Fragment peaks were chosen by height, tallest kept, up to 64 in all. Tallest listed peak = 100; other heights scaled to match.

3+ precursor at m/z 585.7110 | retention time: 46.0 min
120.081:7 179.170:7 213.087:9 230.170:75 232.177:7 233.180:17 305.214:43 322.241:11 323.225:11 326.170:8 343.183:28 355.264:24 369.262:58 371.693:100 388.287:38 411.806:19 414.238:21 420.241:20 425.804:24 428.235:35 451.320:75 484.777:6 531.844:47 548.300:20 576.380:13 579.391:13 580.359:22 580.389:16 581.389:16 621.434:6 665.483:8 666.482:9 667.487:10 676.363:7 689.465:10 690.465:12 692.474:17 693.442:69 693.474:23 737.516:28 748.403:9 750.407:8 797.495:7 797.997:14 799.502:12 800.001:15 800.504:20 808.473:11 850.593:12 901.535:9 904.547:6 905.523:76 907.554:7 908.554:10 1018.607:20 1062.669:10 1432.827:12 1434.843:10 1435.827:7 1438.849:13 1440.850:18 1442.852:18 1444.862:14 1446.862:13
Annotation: 451.320 is y1 +K(tmtpro), 580.359 is y2 +E, 693.442 is y3 +L, 808.473 is y4 +D, 905.523 is y5 +P, 1018.607 is y6 +L, 737.516 is b1 +(tmtpro)-K(tmtpro), 369.262 is b1++, 850.593 is b2 +L, 425.804 is b2++, 1062.669 is b4 +PD, 531.844 is b4++, 326.170 is internal LPD, 305.214 is whole tag
Possible identities:
1) (tmtpro)-K(tmtpro)LPDLEK(tmtpro): 0.99
Modified residues: a TMTpro tag on the N-terminus, a TMTpro tag on K1 and a TMTpro tag on K7 | Formula: C62[13C]21H142N12[15N]6O21 | Calculated mass: 1754.1124 Da | Precursor error: -0.7 ppm | Matched intensity: 37% | Backbone bonds with an ion: 6 of 6 | Protein: Golgi-resident adenosine 3',5'-bisphosphate 3'-phosphatase (Bpnt2, D4AD37) | Residues: 347-353 | Protein's organism: Rattus norvegicus | Neutral mass: 1754.111 Da

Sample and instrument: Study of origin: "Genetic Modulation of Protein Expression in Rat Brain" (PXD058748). Sample source (organism): Rattus norvegicus. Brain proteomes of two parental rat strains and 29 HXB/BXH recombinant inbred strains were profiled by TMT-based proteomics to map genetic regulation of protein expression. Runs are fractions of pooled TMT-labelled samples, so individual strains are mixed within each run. Recorded for this sample: material: whole brain. Peptides were generated by digestion with trypsin. Instrument: Orbitrap Fusion (fragmentation by HCD).